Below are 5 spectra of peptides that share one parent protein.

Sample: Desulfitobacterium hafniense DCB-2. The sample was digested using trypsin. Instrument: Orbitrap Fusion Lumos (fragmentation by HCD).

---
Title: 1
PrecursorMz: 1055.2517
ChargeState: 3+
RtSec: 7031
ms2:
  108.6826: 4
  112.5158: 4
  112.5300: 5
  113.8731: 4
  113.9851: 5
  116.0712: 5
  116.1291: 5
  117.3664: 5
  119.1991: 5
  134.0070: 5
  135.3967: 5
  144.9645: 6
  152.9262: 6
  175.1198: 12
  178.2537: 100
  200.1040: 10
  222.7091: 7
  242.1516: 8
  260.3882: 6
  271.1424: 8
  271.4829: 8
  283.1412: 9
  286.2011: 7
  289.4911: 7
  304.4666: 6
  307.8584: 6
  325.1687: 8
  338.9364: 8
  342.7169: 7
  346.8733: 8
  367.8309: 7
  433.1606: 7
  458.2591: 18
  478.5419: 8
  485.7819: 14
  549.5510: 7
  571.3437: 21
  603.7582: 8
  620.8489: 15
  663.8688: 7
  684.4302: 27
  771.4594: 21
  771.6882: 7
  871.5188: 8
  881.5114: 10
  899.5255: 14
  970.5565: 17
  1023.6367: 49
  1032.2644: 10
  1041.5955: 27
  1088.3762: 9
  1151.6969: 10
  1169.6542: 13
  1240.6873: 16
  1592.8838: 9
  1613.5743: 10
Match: (tmt)-NNILSQAAQAM(ox)LAQANQQPQGVLQLLR, probability 0.99
Explained peaks: 175.1198 y1; 1023.6367 y9; 1151.6969 y10; 1592.8838 y14; 458.2591 b2; 571.3437 b3; 684.4302 b4; 771.4594 b5; 899.5255 b6; 970.5565 b7; 1041.5955 b8; 1169.6542 b9; 1240.6873 b10; 881.5114 b6-H2O; 871.5188 a6; 200.1040 int QA; 242.1516 int LQ; 271.1424 int QAA; 283.1412 int PQG

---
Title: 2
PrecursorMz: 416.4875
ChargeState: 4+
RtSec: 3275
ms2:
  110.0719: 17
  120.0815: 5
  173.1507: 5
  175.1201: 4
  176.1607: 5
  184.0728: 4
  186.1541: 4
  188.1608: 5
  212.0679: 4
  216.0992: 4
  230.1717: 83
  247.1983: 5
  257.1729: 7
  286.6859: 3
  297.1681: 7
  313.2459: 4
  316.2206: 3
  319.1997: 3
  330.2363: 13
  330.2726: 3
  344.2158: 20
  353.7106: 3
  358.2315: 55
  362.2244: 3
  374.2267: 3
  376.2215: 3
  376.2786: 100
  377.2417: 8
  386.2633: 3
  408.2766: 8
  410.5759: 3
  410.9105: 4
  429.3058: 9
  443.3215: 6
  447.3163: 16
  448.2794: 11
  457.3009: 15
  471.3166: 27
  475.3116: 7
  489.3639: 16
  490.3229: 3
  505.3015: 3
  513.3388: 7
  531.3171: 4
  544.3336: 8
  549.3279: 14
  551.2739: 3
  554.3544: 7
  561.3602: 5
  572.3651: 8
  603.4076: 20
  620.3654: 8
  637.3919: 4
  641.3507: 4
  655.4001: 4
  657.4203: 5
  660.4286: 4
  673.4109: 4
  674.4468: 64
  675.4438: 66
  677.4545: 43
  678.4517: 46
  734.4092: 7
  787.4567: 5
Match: (tmt)-QLTTNNSNNAK(tmt), probability 0.99
Explained peaks: 376.2786 y1; 447.3163 y2; 561.3602 y3; 358.2315 b1; 471.3166 b2; 572.3651 b3; 673.4109 b4; 787.4567 b5; 429.3058 y2-H2O; 544.3336 y3-NH3; 554.3544 b3-H2O; 655.4001 b4-H2O; 330.2363 a1; 443.3215 a2; 230.1717 tag ion

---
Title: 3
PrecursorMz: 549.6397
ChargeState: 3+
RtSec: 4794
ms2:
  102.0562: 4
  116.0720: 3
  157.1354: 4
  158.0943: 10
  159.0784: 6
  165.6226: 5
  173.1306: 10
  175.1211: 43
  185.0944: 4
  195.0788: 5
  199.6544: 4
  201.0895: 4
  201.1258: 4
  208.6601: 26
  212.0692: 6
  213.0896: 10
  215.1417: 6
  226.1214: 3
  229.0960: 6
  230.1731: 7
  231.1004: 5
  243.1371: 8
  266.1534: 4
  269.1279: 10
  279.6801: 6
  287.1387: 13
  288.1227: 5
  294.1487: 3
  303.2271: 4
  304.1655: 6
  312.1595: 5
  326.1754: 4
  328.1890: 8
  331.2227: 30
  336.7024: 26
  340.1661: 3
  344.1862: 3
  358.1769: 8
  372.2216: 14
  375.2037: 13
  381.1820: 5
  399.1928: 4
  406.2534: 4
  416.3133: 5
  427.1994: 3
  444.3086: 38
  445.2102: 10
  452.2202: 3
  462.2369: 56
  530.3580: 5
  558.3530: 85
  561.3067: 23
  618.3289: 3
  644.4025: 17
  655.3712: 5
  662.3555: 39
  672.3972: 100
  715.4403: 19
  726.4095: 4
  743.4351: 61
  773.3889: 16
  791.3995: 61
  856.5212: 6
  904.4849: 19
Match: (tmt)-TINNAIETVSAER, probability 0.99
Explained peaks: 175.1211 y1; 304.1655 y2; 375.2037 y3; 462.2369 y4; 561.3067 y5; 662.3555 y6; 791.3995 y7; 904.4849 y8; 331.2227 b1; 444.3086 b2; 558.3530 b3; 672.3972 b4; 743.4351 b5; 856.5212 b6; 158.0943 y1-NH3; 287.1387 y2-NH3; 358.1769 y3-NH3; 445.2102 y4-NH3; 773.3889 y7-H2O; 655.3712 b4-NH3; 726.4095 b5-NH3; 303.2271 a1; 416.3133 a2; 530.3580 a3; 644.4025 a4; 715.4403 a5; 159.0784 int SA; 173.1306 int TV-CO; 201.0895 int AE; 201.1258 int TV; 213.0896 int ET-H2O; 215.1417 int IE-CO; 229.0960 int NN; 231.1004 int ET; 243.1371 int IE; 288.1227 int SAE; 326.1754 int IET-H2O; 344.1862 int IET; 102.0562 immonium E; 230.1731 tag ion

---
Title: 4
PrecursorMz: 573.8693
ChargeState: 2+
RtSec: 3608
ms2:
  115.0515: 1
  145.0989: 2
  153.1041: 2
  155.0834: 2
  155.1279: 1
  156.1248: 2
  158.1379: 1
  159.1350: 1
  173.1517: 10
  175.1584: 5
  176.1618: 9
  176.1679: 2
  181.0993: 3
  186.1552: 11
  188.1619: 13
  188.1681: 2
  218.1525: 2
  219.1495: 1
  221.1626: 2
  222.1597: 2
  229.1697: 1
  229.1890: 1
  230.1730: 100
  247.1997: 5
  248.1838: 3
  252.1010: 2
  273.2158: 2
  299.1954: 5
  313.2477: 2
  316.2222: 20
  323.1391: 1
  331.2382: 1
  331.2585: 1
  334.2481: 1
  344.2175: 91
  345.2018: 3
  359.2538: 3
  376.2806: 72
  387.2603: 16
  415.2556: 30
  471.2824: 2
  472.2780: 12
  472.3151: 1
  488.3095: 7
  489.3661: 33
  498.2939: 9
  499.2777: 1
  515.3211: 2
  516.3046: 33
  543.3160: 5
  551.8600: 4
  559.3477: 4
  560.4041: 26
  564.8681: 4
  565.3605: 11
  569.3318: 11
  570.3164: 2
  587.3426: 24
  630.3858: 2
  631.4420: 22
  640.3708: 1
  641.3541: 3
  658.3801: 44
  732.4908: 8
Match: (tmt)-NATAAIK(tmt), probability 0.99
Explained peaks: 376.2806 y1; 489.3661 y2; 560.4041 y3; 631.4420 y4; 316.2222 y4 2+; 732.4908 y5; 344.2175 b1; 415.2556 b2; 516.3046 b3; 587.3426 b4; 658.3801 b5; 359.2538 y1-NH3; 498.2939 b3-H2O; 499.2777 b3-NH3; 569.3318 b4-H2O; 570.3164 b4-NH3; 640.3708 b5-H2O; 641.3541 b5-NH3; 387.2603 a2; 488.3095 a3; 559.3477 a4; 630.3858 a5; 564.8681 precursor-H2O 2+; 565.3605 precursor-NH3 2+; 230.1730 tag ion

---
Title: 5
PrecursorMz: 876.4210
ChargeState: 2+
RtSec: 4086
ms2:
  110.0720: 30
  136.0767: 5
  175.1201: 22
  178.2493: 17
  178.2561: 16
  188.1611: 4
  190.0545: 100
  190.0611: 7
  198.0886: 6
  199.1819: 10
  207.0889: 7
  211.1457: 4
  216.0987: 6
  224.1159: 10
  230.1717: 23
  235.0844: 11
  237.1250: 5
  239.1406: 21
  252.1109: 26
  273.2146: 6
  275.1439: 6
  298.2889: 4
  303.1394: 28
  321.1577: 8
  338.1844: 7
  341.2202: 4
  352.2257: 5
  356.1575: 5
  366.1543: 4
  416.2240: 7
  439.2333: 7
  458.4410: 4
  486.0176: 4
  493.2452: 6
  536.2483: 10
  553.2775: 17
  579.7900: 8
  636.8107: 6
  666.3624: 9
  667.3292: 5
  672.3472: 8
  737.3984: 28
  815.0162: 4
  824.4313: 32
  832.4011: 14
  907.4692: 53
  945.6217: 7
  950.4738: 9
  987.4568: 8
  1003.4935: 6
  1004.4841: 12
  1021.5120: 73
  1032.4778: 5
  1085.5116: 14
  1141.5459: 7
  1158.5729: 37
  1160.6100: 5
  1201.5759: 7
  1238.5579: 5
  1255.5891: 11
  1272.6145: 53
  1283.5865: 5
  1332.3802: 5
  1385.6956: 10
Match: (ac)-M(ox)IINHNM(ox)SAINTYR, probability 0.99
Explained peaks: 175.1201 y1; 338.1844 y2; 439.2333 y3; 553.2775 y4; 666.3624 y5; 737.3984 y6; 824.4313 y7; 1085.5116 y9; 190.0545 b1; 303.1394 b2; 416.2240 b3; 667.3292 b5; 321.1577 y2-NH3; 536.2483 y4-NH3; 907.4692 y8-CH4SO; 1021.5120 y9-CH4SO; 1158.5729 y10-CH4SO; 1272.6145 y11-CH4SO; 1385.6956 y12-CH4SO; 239.1406 b2-CH4SO; 352.2257 b3-CH4SO; 275.1439 a2; 341.2202 int IIN; 366.1543 int NHN; 110.0720 immonium H; 136.0767 immonium Y

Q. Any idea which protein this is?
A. Flagellin (Dhaf_4189, B8FTV4).

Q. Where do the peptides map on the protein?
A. MIINHNMSAINTYR (1-14), QLTTNNSNNAK (15-25), NATAAIK (294-300), TINNAIETVSAER (301-313), NNILSQAAQAMLAQANQQPQGVLQLLR (359-385).

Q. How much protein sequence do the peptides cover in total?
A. 72 of 385 residues (19%).